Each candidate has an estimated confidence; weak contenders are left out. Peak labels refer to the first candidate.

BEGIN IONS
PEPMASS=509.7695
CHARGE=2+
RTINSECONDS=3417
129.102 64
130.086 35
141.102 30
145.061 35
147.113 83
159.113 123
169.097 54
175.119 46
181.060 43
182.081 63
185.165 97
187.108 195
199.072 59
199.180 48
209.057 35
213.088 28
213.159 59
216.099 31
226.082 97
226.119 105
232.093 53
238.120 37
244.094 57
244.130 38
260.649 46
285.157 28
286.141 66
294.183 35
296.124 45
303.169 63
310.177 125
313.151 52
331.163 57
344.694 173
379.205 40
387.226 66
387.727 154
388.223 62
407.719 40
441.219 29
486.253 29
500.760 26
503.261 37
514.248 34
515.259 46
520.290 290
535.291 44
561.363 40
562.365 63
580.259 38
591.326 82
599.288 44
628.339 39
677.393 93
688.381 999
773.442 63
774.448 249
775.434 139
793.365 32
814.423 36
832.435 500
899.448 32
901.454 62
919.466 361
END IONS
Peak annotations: 175.119 = y1 +R, 520.290 = y4 +PTF, 591.326 = y5 +A, 688.381 = y6 +P, 344.694 = y6 2+, 832.435 = y8 +GS, 919.466 = y9 +S, 187.108 = b2 +VS, 244.130 = b3 +G, 331.163 = b4 +S, 503.261 = y4-NH3, 379.205 = y7-H2O 2+, 814.423 = y8-H2O, 407.719 = y8-H2O 2+, 901.454 = y9-H2O, 169.097 = b2-H2O, 226.119 = b3-H2O, 313.151 = b4-H2O, 159.113 = a2, 303.169 = a4, 145.061 = internal-SG, 232.093 = internal-SGS
Peptide call: VSGSPAPTFR (0.99)
Modified residues: none
Monoisotopic mass: 1017.5243 Da
Precursor error: +0.1 ppm
Explained intensity: 58%
Backbone bonds with an ion: 7 of 9
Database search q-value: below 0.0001
Precursor neutral mass: 1017.524 Da
Order taken from the database: P7-F9

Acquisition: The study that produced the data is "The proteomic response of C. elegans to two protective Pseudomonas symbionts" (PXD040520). The analysed material came from Caenorhabditis elegans. Sample conditions: material: whole body; genotype: wild type; treatment: Pseudomonas lurida MYb11; time: 12 h post L4 (young adult); medium: peptone-free medium plates. Protease for the digest: trypsin. Measured on Orbitrap Fusion Lumos (HCD).